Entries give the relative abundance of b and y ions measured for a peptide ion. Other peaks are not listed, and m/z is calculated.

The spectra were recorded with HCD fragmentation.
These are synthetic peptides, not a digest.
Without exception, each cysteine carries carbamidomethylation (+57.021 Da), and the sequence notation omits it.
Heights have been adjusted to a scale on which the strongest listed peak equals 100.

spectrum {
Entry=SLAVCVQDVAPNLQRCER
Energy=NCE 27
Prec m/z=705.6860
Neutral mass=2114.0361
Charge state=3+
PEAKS
mass=175.119;height=2.0 = y1, mass=201.123;height=21.0 = b2, mass=272.160;height=29.0 = b3, mass=371.229;height=6.0 = b4
mass=531.260;height=2.0 = b5, mass=536.769;height=5.0 = y8^2, mass=572.288;height=9.0 = y9^2, mass=621.822;height=17.0 = y10^2
mass=630.328;height=1.0 = b6, mass=679.336;height=20.0 = y11^2, mass=743.365;height=43.0 = y12^2, mass=792.899;height=40.0 = y13^2
mass=872.914;height=100.0 = y14^2, mass=873.413;height=66.0 = b8, mass=922.449;height=41.0 = y15^2, mass=957.967;height=51.0 = y16^2
}

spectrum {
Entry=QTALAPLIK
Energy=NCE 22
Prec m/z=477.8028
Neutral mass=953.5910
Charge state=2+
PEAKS
mass=147.113;height=13.0 = y1, mass=230.114;height=18.0 = b2, mass=260.197;height=5.0 = y2, mass=301.151;height=4.0 = b3
mass=327.731;height=6.0 = y6^2, mass=363.250;height=13.0 = y7^2, mass=373.281;height=1.0 = y3, mass=413.773;height=2.0 = y8^2
mass=414.235;height=1.0 = b4, mass=470.334;height=75.0 = y4, mass=485.272;height=1.0 = b5, mass=541.371;height=100.0 = y5
mass=654.455;height=30.0 = y6, mass=725.492;height=40.0 = y7, mass=826.540;height=6.0 = y8
}

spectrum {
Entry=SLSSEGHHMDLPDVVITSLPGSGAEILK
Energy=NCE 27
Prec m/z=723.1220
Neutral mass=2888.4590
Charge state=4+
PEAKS
mass=201.123;height=2.0 = b2, mass=436.248;height=36.0 = y9^2, mass=492.790;height=2.0 = y10^2, mass=535.584;height=5.0 = b15^3
mass=573.279;height=4.0 = b16^3, mass=606.961;height=3.0 = b17^3, mass=703.804;height=9.0 = b13^2, mass=717.414;height=4.0 = y7
mass=753.338;height=43.0 = b14^2, mass=774.436;height=6.0 = y8, mass=802.872;height=87.0 = b15^2, mass=859.414;height=20.0 = b16^2
mass=871.488;height=100.0 = y9, mass=909.938;height=3.0 = b17^2, mass=953.454;height=3.0 = b18^2, mass=1071.604;height=2.0 = y11
mass=1172.652;height=2.0 = y12, mass=1194.521;height=4.0 = b11
}

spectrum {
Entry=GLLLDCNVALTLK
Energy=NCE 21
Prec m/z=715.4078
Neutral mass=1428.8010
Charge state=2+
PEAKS
mass=147.113;height=10.0 = y1, mass=171.113;height=11.0 = b2, mass=260.197;height=10.0 = y2, mass=284.197;height=76.0 = b3
mass=361.245;height=26.0 = y3, mass=397.281;height=23.0 = b4, mass=474.329;height=15.0 = y4, mass=512.308;height=10.0 = b5
mass=545.366;height=14.0 = y5, mass=573.813;height=32.0 = y10^2, mass=630.355;height=63.0 = y11^2, mass=644.434;height=3.0 = y6
mass=672.339;height=3.0 = b6, mass=758.477;height=10.0 = y7, mass=786.381;height=3.0 = b7, mass=885.450;height=7.0 = b8
mass=918.508;height=31.0 = y8, mass=956.487;height=7.0 = b9, mass=1033.535;height=100.0 = y9, mass=1069.571;height=11.0 = b10
mass=1146.619;height=58.0 = y10, mass=1170.619;height=7.0 = b11, mass=1259.703;height=7.0 = y11, mass=1283.703;height=3.0 = b12
}

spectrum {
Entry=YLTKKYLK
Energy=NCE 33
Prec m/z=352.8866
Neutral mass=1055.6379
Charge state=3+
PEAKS
mass=147.113;height=100.0 = y1, mass=212.134;height=11.8 = y3^2, mass=260.197;height=41.2 = y2, mass=277.155;height=11.8 = b2
mass=340.229;height=11.8 = y5^2, mass=390.753;height=35.3 = y6^2, mass=423.260;height=58.8 = y3, mass=447.295;height=17.7 = y7^2
mass=551.355;height=64.7 = y4, mass=634.392;height=29.4 = b5, mass=679.450;height=41.2 = y5, mass=780.498;height=35.3 = y6
}

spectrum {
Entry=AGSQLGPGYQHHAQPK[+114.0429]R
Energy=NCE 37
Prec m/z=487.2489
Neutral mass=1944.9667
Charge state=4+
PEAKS
mass=129.066;height=32.0 = b2, mass=175.119;height=25.0 = y1, mass=216.098;height=43.0 = b3, mass=257.658;height=5.0 = y3^2
mass=344.156;height=13.0 = b4, mass=417.257;height=3.0 = y2, mass=425.736;height=32.0 = y6^2, mass=478.245;height=44.0 = y11^3
mass=494.265;height=26.0 = y7^2, mass=514.310;height=100.0 = y3, mass=558.294;height=4.0 = y8^2, mass=611.315;height=4.0 = b7
mass=639.826;height=25.0 = y9^2, mass=642.368;height=36.0 = y4, mass=668.336;height=71.0 = b8, mass=713.405;height=94.0 = y5
mass=716.863;height=62.0 = y11^2, mass=745.374;height=57.0 = y12^2, mass=801.916;height=15.0 = y13^2, mass=850.464;height=82.0 = y6
mass=987.523;height=32.0 = y7, mass=1115.582;height=4.0 = y8
}

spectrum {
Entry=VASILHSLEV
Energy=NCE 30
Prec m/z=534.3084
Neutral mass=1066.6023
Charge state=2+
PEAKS
mass=118.086;height=58.0 = y1, mass=171.113;height=100.0 = b2, mass=247.129;height=9.0 = y2, mass=258.145;height=17.0 = b3
mass=354.706;height=3.0 = b7^2, mass=371.229;height=2.0 = b4, mass=447.245;height=2.0 = y4, mass=475.769;height=6.0 = b9^2
mass=484.313;height=3.0 = b5, mass=584.304;height=24.0 = y5, mass=621.372;height=9.0 = b6, mass=697.388;height=21.0 = y6
mass=708.404;height=10.0 = b7, mass=810.472;height=12.0 = y7, mass=821.488;height=16.0 = b8, mass=897.504;height=87.0 = y8
mass=950.531;height=61.0 = b9, mass=968.541;height=37.0 = y9
}

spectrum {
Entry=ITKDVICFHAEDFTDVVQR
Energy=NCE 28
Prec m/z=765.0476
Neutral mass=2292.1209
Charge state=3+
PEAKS
mass=175.119;height=64.0 = y1, mass=215.139;height=15.0 = b2, mass=501.314;height=9.0 = y4, mass=557.329;height=12.0 = b5
mass=616.341;height=9.0 = y5, mass=657.829;height=10.0 = b11^2, mass=658.815;height=34.0 = y11^2, mass=715.343;height=25.0 = b12^2
mass=717.389;height=14.0 = y6, mass=732.349;height=13.0 = y12^2, mass=812.365;height=11.0 = y13^2, mass=864.457;height=12.0 = y7
mass=868.907;height=45.0 = y14^2, mass=896.914;height=61.0 = b15^2, mass=918.441;height=45.0 = y15^2, mass=975.954;height=100.0 = y16^2
mass=979.484;height=33.0 = y8, mass=1040.002;height=64.0 = y17^2, mass=1090.526;height=26.0 = y18^2, mass=1108.527;height=25.0 = y9
mass=1179.564;height=25.0 = y10
}

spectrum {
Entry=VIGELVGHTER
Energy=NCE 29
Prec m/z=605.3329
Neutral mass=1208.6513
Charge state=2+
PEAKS
mass=175.119;height=6.0 = y1, mass=213.160;height=22.0 = b2, mass=270.181;height=7.0 = b3, mass=304.162;height=2.0 = y2
mass=349.683;height=2.0 = y6^2, mass=399.224;height=17.0 = b4, mass=405.209;height=6.0 = y3, mass=406.225;height=6.0 = y7^2
mass=470.746;height=3.0 = y8^2, mass=499.257;height=34.0 = y9^2, mass=512.308;height=7.0 = b5, mass=542.268;height=9.0 = y4
mass=555.799;height=23.0 = y10^2, mass=599.290;height=49.0 = y5, mass=611.376;height=2.0 = b6, mass=698.358;height=36.0 = y6
mass=805.457;height=2.0 = b8, mass=811.442;height=26.0 = y7, mass=940.485;height=6.0 = y8, mass=997.506;height=100.0 = y9
mass=1110.590;height=5.0 = y10
}

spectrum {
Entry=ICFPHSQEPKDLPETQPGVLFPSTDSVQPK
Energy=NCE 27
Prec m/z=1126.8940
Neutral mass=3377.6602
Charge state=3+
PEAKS
mass=244.166;height=26.4 = y2, mass=274.122;height=18.9 = b2, mass=328.155;height=1.9 = b5^2, mass=372.224;height=5.7 = y3
mass=421.190;height=9.4 = b3, mass=479.746;height=1.9 = y9^2, mass=558.325;height=11.3 = y5, mass=655.302;height=7.6 = b5
mass=670.309;height=3.8 = b11^2, mass=673.352;height=1.9 = y6, mass=726.851;height=9.4 = b12^2, mass=736.393;height=43.4 = y14^2
mass=742.334;height=5.7 = b6, mass=775.377;height=1.9 = b13^2, mass=839.898;height=9.4 = b14^2, mass=861.431;height=5.7 = y8
mass=870.393;height=7.6 = b7, mass=890.422;height=9.4 = b15^2, mass=954.451;height=73.6 = b16^2, mass=958.484;height=100.0 = y9
mass=963.994;height=17.0 = y18^2, mass=999.435;height=35.8 = b8, mass=1002.978;height=3.8 = b17^2, mass=1031.489;height=11.3 = b18^2
mass=1081.023;height=37.7 = b19^2, mass=1105.552;height=52.8 = y10, mass=1137.565;height=34.0 = b20^2, mass=1190.623;height=7.6 = y22^2
mass=1211.099;height=28.3 = b21^2, mass=1218.636;height=49.0 = y11, mass=1224.583;height=1.9 = b10, mass=1259.625;height=1.9 = b22^2
mass=1317.705;height=3.8 = y12, mass=1319.174;height=1.9 = y24^2, mass=1339.610;height=7.6 = b11, mass=1362.690;height=5.7 = y25^2
mass=1374.726;height=9.4 = y13, mass=1411.179;height=1.9 = b25^2, mass=1431.219;height=3.8 = y26^2, mass=1452.694;height=22.6 = b12
mass=1454.695;height=5.7 = b26^2, mass=1471.779;height=98.1 = y14, mass=1479.746;height=9.4 = y27^2, mass=1568.258;height=3.8 = b28^2
mass=1599.838;height=1.9 = y15, mass=1678.789;height=1.9 = b14, mass=1700.885;height=3.8 = y16, mass=1779.837;height=3.8 = b15
mass=1907.896;height=9.4 = b16
}

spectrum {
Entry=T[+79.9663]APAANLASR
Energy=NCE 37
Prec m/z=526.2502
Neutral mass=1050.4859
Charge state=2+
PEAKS
mass=175.119;height=13.0 = y1, mass=262.151;height=4.0 = y2, mass=333.188;height=10.0 = y3, mass=400.225;height=44.0 = y8^2
mass=446.272;height=8.0 = y4, mass=560.315;height=14.0 = y5, mass=631.352;height=42.0 = y6, mass=702.389;height=100.0 = y7
mass=799.442;height=51.0 = y8, mass=870.479;height=14.0 = y9
}

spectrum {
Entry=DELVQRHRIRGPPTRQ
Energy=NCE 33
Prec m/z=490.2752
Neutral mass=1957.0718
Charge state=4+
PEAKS
mass=147.076;height=75.0 = y1, mass=245.077;height=100.0 = b2, mass=406.571;height=25.0 = y10^3, mass=454.257;height=75.0 = b11^3
mass=501.278;height=75.0 = y4, mass=534.313;height=50.0 = y13^3, mass=572.008;height=75.0 = y14^3, mass=598.331;height=25.0 = y5
mass=609.352;height=50.0 = y10^2
}